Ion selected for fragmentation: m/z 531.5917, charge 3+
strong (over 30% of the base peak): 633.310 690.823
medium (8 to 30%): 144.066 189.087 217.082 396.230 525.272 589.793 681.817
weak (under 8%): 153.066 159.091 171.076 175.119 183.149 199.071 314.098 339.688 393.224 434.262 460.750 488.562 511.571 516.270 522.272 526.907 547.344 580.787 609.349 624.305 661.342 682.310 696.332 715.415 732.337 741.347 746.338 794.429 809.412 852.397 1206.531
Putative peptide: SNPEDQILYQTER, more likely than not
Measured neutral mass: 1591.753 Da
Fragment matches:
* 175.119 = y1
* 696.332 = y5
* 809.412 = y6

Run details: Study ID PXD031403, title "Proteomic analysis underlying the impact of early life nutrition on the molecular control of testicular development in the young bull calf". The origin of the sample is Bos taurus. Sample conditions: material: testes parenchyma. The protease here was trypsin. How were the spectra acquired? On Q Exactive, using HCD.